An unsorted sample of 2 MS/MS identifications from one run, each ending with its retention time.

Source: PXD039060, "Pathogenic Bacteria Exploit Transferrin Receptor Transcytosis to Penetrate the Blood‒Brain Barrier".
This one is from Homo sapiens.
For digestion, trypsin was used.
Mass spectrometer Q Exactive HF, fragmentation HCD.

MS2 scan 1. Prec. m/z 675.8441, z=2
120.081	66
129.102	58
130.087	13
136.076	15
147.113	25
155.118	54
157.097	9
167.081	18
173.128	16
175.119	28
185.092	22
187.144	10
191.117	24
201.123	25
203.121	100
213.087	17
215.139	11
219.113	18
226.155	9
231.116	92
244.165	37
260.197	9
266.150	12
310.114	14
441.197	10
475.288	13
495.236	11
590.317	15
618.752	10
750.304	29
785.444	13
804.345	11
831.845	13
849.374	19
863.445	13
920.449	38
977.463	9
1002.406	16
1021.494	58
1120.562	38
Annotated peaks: 129.10 y1-H2O, 130.09 y1-NH3, 147.11 y1, 203.12 a2, 231.12 b2, 475.29 y4, 590.32 y5, 920.45 y8, 1021.49 y9, 1120.56 y10
Rank 1: VMVTGSWDQTVK
Est. probability: 99%
Eluted at 34.7 min

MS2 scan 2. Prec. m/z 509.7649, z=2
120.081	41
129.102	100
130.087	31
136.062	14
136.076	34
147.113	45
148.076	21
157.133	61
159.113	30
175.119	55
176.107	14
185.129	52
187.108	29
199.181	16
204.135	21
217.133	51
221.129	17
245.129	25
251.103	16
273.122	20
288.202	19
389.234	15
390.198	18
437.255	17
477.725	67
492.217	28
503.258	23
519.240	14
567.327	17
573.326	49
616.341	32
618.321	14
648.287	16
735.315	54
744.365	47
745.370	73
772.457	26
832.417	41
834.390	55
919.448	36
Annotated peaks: 159.11 a2, 175.12 y1, 187.11 b2, 503.26 y4, 616.34 y5, 832.42 y7, 919.45 y8
Rank 1: VSSELEQAR
Est. probability: 99%
Eluted at 14.4 min